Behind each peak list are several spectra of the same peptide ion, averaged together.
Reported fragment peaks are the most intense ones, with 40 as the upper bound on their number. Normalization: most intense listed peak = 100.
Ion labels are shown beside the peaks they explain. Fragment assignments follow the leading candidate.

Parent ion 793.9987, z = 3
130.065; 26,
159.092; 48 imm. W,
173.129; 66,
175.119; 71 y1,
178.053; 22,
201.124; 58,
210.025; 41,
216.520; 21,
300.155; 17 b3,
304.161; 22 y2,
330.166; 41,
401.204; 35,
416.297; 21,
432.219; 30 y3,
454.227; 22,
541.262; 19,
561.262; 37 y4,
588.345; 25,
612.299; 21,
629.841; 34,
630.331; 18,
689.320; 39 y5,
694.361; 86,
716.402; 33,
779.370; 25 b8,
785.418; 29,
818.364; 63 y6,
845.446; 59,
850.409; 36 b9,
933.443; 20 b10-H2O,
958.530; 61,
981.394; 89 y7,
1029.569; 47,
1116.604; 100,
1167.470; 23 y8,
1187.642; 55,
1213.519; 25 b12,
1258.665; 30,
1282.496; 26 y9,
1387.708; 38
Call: IGEVHDGAATM(ox)DWM(diox)EQEQER, 0.90 / IGEVHDGAATM(ox)DW(diox)MEQEQER, 0.05
The doubt is over which residue is modified.
Elemental formula: C96H146N28O39S2
Calculated mass: 2378.9743 Da
Bonds covered: 12 of 19
Species: Escherichia coli
Order not shown by the fragments: I1-E3, V4-A8, T10-M11

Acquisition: The biological source of the sample is Escherichia coli. Frag. method: HCD.